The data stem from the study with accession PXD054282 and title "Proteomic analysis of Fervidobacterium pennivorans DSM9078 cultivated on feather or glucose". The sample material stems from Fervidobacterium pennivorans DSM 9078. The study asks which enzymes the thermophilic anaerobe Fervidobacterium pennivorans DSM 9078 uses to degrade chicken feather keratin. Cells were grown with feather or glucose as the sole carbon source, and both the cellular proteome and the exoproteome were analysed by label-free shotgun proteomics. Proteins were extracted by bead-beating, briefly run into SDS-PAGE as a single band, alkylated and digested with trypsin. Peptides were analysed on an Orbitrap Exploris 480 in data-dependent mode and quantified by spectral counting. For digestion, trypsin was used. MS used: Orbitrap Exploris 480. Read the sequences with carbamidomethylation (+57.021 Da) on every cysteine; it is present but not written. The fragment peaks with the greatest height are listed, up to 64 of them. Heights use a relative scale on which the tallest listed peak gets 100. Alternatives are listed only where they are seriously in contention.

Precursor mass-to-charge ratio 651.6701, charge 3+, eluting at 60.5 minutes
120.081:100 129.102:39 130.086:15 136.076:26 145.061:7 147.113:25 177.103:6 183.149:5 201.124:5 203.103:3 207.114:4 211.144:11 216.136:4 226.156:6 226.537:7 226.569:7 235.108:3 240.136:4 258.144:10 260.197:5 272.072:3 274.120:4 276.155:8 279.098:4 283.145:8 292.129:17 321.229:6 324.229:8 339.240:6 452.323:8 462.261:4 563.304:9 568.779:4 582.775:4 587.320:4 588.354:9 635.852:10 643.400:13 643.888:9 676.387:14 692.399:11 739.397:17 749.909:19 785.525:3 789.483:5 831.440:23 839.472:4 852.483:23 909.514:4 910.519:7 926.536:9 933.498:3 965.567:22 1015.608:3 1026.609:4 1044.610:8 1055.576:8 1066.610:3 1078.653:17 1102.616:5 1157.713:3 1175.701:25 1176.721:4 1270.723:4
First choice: SGFYDLSKEHIITSVEK (confident, 99%)
Modified residues: none; Monoisotopic mass: 1951.9891 Da; Precursor error: -0.3 ppm; Matched intensity: 57%; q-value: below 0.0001; Organism: Fervidobacterium pennivorans; Observed mass: 1951.988 Da; Stretches of unproven order: S7-K8, S14-V15
Labelled peaks:
120.081: immonium F
129.102: y1-H2O
136.076: immonium Y
147.113: y1
831.440: y14++
749.909: y13++
292.129: b3
130.086: y1-NH3
676.387: y6
692.399: y12++
258.144: y2-H2O
635.852: y11++
563.304: y5
926.536: y8
276.155: y2
1055.576: y9
145.061: b2
789.483: y7
201.124: internal-LS
462.261: y4
279.098: internal-YD
216.136: internal-SK
909.514: y8-NH3
274.120: b3-H2O
582.775: b10++
933.498: y16++